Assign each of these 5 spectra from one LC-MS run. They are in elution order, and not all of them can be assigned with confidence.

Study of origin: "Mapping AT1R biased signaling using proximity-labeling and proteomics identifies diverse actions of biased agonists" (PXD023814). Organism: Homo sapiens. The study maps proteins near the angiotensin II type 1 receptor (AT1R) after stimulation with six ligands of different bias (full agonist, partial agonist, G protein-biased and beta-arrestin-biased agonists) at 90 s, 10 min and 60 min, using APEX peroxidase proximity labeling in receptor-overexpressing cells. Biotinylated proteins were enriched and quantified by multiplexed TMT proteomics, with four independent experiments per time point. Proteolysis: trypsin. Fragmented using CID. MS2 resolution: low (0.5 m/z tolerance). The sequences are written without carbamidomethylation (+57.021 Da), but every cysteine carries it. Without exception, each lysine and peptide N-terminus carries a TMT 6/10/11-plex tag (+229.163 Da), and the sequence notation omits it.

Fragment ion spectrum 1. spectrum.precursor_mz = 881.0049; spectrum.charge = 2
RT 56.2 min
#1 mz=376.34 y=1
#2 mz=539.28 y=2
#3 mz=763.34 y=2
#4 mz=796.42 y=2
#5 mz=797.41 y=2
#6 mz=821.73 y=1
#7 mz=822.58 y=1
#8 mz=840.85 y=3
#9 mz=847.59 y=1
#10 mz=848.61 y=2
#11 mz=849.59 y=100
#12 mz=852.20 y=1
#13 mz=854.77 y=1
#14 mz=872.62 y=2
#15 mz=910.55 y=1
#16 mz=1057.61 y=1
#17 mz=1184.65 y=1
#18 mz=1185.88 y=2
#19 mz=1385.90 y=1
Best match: M(ox)SIQFLGTVYK, 90%
PTMs: oxidation on M1; Formula: C76[13C]8H135N15[15N]2O21S; Theoretical neutral mass: 1759.9948 Da; Precursor mass error: +0.2 ppm; Observed mass: 1759.995 Da
Peak identities: 539.28 = y2

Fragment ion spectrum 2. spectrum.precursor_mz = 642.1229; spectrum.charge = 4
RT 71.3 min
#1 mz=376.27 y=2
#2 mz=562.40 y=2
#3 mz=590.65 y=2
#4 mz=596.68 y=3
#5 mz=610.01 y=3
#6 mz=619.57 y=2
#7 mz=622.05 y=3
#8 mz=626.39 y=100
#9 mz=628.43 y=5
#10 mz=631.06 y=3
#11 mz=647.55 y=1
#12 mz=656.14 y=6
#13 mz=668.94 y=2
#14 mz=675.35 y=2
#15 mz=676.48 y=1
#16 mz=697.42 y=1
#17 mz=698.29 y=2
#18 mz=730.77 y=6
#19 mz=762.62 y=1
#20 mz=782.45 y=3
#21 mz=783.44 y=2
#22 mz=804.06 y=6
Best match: M(ox)PVIKPDIANWELSVK with a sodium ion in place of a proton (+21.982 Da); the site is not settled, 35%
Observed mass: 2564.462 Da
Peak identities: 628.43 = b7^2+, 656.14 = y9^2+

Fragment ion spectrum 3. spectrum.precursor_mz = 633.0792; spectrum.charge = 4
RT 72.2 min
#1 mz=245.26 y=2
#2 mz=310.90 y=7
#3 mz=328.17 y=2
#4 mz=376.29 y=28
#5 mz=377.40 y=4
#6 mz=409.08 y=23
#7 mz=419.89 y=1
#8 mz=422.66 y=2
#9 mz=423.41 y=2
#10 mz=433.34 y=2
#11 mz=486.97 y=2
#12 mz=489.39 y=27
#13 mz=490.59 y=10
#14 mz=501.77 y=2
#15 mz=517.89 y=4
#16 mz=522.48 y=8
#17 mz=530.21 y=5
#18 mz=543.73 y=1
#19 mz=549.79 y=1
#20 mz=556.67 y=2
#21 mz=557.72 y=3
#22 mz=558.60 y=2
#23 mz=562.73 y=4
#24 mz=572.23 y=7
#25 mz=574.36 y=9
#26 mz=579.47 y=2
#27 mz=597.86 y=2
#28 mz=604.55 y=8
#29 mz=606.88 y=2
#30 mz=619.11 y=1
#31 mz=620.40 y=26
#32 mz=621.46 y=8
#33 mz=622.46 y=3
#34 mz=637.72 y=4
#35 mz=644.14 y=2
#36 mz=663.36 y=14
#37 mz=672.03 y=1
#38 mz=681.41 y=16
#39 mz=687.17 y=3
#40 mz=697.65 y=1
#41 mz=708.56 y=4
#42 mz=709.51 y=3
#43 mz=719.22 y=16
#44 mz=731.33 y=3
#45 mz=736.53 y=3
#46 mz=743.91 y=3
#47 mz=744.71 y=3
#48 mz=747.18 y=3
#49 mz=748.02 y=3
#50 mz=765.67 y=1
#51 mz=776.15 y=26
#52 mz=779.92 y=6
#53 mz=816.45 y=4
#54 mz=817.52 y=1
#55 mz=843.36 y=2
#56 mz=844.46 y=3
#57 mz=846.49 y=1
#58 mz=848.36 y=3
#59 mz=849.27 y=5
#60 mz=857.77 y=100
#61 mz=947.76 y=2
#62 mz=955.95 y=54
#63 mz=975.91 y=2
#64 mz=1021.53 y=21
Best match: unidentified
Observed mass: 2528.288 Da

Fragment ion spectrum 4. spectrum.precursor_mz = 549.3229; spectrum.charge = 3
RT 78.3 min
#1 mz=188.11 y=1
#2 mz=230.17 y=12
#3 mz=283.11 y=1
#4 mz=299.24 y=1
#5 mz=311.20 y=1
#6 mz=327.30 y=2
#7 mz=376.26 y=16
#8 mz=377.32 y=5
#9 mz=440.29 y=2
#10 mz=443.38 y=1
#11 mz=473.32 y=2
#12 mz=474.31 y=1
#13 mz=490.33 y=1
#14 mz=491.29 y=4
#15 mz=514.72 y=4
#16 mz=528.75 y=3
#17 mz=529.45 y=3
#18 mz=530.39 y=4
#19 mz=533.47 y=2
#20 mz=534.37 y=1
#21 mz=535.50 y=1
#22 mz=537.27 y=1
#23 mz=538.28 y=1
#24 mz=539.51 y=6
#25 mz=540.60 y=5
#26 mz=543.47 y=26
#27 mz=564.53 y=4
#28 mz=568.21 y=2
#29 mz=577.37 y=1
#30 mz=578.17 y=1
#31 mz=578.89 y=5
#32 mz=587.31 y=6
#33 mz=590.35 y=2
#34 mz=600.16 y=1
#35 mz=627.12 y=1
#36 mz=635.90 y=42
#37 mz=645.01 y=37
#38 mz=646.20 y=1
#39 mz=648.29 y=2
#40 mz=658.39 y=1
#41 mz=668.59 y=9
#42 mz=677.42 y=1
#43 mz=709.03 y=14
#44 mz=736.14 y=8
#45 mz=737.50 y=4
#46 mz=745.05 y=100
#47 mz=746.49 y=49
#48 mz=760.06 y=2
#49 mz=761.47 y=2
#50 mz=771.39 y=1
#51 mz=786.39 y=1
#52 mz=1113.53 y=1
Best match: none found
Observed mass: 1644.947 Da

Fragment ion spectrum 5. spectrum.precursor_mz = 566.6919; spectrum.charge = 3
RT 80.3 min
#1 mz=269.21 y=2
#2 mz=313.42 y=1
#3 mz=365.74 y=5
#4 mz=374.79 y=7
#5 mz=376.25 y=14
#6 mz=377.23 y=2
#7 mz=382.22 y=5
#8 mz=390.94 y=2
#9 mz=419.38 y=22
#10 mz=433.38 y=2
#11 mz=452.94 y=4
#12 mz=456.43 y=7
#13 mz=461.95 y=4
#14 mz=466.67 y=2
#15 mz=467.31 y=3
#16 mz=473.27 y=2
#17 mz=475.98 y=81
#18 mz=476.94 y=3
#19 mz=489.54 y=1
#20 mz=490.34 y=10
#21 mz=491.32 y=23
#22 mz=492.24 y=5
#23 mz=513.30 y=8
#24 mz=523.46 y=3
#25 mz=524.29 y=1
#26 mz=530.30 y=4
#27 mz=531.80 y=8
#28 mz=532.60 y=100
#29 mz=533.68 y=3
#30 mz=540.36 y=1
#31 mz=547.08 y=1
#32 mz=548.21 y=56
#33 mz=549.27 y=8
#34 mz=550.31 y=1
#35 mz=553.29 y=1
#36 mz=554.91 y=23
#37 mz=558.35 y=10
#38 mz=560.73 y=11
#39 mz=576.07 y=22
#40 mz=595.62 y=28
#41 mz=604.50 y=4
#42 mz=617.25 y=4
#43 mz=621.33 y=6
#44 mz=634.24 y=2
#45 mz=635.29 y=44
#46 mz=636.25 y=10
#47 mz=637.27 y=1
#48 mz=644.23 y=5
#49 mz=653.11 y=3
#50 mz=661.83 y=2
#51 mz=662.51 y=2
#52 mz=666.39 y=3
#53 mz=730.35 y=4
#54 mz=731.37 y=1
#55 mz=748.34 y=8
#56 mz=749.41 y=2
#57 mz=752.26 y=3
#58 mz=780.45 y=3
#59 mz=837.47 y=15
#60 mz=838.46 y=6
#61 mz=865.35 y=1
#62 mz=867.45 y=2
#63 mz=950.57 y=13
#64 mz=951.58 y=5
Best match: LLPINGLLSGDK, 99%
PTMs: only the fixed ones; Formula: C72[13C]8H138N16[15N]2O21; Theoretical neutral mass: 1697.0493 Da; Precursor mass error: +2.7 ppm; Observed mass: 1697.054 Da
Peak identities: 374.79 = y5^2+, 376.25 = y1, 377.23 = y1 13C, 419.38 = b6^2+, 456.43 = b2, 475.98 = b7^2+, 491.32 = y2, 492.24 = y2 13C, 530.30 = y3-H2O, 532.60 = b8^2+, 548.21 = y3, 549.27 = y3 13C, 560.73 = precursor-H2O^3+, 576.07 = b9^2+, 595.62 = b10-H2O^2+, 604.50 = b10^2+, 617.25 = y4-H2O, 635.29 = y4, 636.25 = y4 13C, 661.83 = b11^2+, 666.39 = b4, 730.35 = y5-H2O, 731.37 = y5-H2O 13C, 748.34 = y5, 749.41 = y5 13C, 780.45 = b5, 837.47 = b6, 838.46 = b6 13C, 950.57 = b7, 951.58 = b7 13C